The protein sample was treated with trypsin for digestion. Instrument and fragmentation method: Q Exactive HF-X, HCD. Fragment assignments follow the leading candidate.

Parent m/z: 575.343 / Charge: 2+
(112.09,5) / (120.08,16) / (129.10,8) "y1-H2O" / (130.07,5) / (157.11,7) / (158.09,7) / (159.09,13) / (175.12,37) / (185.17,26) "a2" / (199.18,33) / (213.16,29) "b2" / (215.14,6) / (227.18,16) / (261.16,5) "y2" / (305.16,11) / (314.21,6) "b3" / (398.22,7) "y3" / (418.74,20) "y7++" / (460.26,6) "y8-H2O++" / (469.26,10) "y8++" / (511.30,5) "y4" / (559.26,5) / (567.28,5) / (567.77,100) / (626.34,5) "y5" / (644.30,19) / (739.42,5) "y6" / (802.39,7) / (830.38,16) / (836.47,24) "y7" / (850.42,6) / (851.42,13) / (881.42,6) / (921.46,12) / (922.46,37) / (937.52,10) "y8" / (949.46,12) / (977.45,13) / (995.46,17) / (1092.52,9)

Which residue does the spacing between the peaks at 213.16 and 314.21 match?
The spacing of 101.05 matches threonine (T), whose residue mass is 101.05.

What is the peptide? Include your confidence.
  VLTPLDIHNK (prob. 99%)
Likely also present: RNNMQWFR, 2+, precursor 576.29. Ions: 175.12 is y1; 644.30 is b5; 830.38 is b6; 881.42 is y6; 977.45 is b7; 995.46 is y7